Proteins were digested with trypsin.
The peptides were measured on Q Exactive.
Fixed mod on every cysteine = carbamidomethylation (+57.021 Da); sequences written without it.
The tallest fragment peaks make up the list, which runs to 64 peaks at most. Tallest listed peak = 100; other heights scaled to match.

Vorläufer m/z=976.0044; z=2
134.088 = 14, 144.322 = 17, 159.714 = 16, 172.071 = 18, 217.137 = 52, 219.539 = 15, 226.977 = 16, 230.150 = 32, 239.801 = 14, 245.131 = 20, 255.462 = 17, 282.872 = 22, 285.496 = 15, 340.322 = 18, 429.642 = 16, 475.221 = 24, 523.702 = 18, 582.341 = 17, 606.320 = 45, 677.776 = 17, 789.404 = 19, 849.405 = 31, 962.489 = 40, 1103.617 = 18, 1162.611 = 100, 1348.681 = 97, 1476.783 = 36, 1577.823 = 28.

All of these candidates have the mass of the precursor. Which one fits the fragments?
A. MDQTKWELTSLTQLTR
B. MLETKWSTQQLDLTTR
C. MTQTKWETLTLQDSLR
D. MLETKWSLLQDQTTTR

D. Matched b and y ions stand at 0 for A, 7 for B, 0 for C and 9 for D.

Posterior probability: 99%
Annotated peaks: 217.137 a2, 230.150 internal TK, 245.131 b2, 475.221 b4, 606.320 y5, 849.405 y7, 962.489 y8, 1162.611 y10, 1348.681 y11, 1476.783 y12, 1577.823 y13